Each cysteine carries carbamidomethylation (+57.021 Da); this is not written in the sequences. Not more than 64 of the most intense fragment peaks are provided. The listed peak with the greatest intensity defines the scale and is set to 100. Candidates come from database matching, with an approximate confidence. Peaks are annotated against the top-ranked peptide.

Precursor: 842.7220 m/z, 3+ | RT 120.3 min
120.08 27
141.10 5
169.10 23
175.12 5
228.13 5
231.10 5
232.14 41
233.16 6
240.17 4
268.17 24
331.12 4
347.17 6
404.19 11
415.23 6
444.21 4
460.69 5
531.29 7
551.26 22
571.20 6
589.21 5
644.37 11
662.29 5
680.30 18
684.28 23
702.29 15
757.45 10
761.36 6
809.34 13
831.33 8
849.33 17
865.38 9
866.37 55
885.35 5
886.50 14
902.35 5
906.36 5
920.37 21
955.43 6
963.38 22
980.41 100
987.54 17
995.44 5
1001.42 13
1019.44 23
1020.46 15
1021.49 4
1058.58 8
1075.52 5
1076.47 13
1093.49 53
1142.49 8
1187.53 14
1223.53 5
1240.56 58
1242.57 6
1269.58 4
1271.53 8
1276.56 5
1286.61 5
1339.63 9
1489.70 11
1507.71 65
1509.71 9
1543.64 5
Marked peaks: y9 (980.41), y14 (1507.71), y11 (1240.56), y8 (866.37), y10 (1093.49), y2 (232.14), F immonium (120.08), int(AVP) (268.17), int(PA) (169.10), b6-H2O (684.28), b9 (1019.44), y5 (551.26), y9-NH3 (963.38), b8 (920.37), y6 (680.30), b7 (849.33), b6 (702.29), b11 (1187.53), b9-H2O (1001.42), y7 (809.34), y10-NH3 (1076.47), y4 (404.19), y14-H2O (1489.70), y12 (1339.63), b7-H2O (831.33), b5-H2O (571.20), y3 (347.17), b9-CH4SO (955.43), int(PAVF) (415.23), y1 (175.12), b8-H2O (902.35), int(PA-CO) (141.10), y11-NH3 (1223.53), y6-H2O (662.29), a2 (231.10), b5 (589.21), int(NI) (228.13), b12-NH3 (1269.58), int(SENI) (444.21), int(SEN) (331.12)
Putative peptide: EESENIM[Oxidation]AVPAVFLNGEEFGN[Deamidated]GR
Reliability: secure, 99%
Modified residues: oxidation on M7 and deamidation on N21
Chemical formula: C108H164N28O40S
Monoisotopic mass: 2525.1380 Da
Explained intensity: 81%
Bond coverage: 17 of 22
From protein: Alkyl hydroperoxide reductase subunit F (ahpF, P66012)
Species: Staphylococcus aureus

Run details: Sampled organism(s): Staphylococcus aureus. Digestion: trypsin. These spectra were measured on Orbitrap Fusion Lumos.